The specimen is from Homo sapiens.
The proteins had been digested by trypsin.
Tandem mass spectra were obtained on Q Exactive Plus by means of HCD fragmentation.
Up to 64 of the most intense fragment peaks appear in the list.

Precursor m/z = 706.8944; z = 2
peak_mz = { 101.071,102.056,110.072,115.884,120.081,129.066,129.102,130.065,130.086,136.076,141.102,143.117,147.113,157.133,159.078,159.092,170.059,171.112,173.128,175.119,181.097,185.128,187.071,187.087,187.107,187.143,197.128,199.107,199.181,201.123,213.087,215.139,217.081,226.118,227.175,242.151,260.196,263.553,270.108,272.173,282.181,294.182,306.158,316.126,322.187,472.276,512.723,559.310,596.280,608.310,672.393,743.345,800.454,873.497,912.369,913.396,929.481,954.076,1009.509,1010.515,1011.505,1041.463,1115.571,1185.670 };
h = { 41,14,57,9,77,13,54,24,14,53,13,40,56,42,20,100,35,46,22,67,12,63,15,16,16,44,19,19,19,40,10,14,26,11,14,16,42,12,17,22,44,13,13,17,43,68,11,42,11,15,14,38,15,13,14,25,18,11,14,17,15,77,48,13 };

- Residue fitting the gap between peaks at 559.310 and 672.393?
  Spacing 113.083 -> leucine or isoleucine (L/I), residue mass 113.084.

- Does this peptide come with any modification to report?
  No reportable modification.

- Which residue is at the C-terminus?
  That is lysine (K).

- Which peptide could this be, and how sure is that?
  - LAIWEQLSPDIK (99%)

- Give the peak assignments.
  101.071 Imm-Q; 102.056 Imm-E; 129.102 y1-18; 130.086 y1-17; 147.113 y1; 157.133 a2; 159.092 Imm-W; 185.128 b2; 260.196 y2; 472.276 y4; 559.310 y5; 672.393 y6; 800.454 y7; 1115.571 y9

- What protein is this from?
  Dehydrogenase/reductase SDR family member 9 (DHRS9, Q9BPW9), residues 224 to 235.

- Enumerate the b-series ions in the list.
  b2.

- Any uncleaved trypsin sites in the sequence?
  Missed cleavages: none.